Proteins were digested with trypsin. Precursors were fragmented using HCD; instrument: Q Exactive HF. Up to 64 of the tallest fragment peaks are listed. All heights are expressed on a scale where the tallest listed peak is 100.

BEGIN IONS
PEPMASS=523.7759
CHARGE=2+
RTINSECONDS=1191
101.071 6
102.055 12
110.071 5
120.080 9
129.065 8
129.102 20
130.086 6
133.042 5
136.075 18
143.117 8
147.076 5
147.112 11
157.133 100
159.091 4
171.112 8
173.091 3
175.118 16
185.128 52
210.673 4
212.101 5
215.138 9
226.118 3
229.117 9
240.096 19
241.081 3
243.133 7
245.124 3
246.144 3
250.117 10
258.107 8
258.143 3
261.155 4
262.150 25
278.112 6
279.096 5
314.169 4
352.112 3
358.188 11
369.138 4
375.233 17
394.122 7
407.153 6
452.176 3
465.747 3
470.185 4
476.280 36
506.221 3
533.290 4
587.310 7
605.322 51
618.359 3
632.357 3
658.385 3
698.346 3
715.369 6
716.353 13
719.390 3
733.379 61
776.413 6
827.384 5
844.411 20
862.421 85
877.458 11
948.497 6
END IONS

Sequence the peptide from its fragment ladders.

The precursor, m/z 523.7759 with charge state 2+, has neutral mass 1045.537 Da.

The y series is read from the C-terminus and starts from water plus a proton (19.018):
y1 175.118: +156.100 = R
y2 262.150: +87.032 = S
y3 375.233: +113.083 = L/I
y4 476.280: +101.047 = T
y5 605.322: +129.042 = E
y6 733.379: +128.057 = Q
y7 862.421: +129.042 = E
Last y ion to MH+: 184.12 = a gap, perhaps A + L/I

b ladder as read from the N-terminus, with a proton (1.007) as the base:
b2 185.128: +184.121 = a gap, perhaps A + L/I
b3 314.169: +129.041 = E

So far the sequence reads [184.121 Da]EQETLSR, with masses in place of the unread parts. L = Leu or Ile.

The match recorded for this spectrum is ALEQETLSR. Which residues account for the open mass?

AL accounts for the 184.121 gap (calc. 184.121).
Its calculated mass is 1045.540 Da, and the precursor gives 1045.537.

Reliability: 99%
Annotation:
- Q immonium, 101.07
- E immonium, 102.06
- a2, 157.13
- y1, 175.12
- b2, 185.13
- int. TL, 215.14
- int. EQ-H2O, 240.10
- int. LE, 243.13
- y2-NH3, 245.12
- int. EQ, 258.11
- y2, 262.15
- b3, 314.17
- y6-H2O++, 358.19
- y3, 375.23
- y4, 476.28
- y5-H2O, 587.31
- y5, 605.32
- y6-H2O, 715.37
- y6-NH3, 716.35
- y6, 733.38
- y7-H2O, 844.41
- y7, 862.42